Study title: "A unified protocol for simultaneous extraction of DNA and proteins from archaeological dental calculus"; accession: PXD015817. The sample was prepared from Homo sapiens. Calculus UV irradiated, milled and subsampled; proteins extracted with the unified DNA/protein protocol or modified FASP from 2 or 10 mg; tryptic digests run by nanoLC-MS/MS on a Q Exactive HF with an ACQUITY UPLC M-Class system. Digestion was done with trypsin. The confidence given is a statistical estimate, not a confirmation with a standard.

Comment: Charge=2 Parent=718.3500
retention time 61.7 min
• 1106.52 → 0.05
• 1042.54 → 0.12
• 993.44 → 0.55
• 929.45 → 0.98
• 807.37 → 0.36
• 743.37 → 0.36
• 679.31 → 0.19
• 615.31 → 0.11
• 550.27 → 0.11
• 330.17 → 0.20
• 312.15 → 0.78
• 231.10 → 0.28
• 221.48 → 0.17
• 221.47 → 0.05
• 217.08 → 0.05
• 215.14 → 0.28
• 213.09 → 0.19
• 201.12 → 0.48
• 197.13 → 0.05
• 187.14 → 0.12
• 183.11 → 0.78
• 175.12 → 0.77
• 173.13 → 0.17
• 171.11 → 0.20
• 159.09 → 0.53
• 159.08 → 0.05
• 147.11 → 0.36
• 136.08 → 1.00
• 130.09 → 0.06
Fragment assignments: immonium W = 159.09, a2 = 173.13, y1 = 175.12, b2-H2O = 183.11, b2 = 201.12, int. TE-H2O = 213.09, int. TE = 231.10, b3-H2O = 312.15, b3 = 330.17, y4 = 550.27, y5-CH4SO = 615.31, y5 = 679.31, y6-CH4SO = 743.37, y6 = 807.37, y7-CH4SO = 929.45, y7 = 993.44, y8-CH4SO = 1042.54, y8 = 1106.52
Matches:
#1 VTEIWQEVM[Oxidation]Q[Deamidated]R (confidence 0.98)
Elemental formula: C62H98N16O21S
Mass error: +2.9 ppm
Explained intensity: 75%
Bonds covered: 7 of 10
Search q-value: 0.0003
Protein match: Extracellular superoxide dismutase [Cu-Zn] (SOD3, P08294)
Taxon: Homo sapiens
Measured neutral mass: 1434.685 Da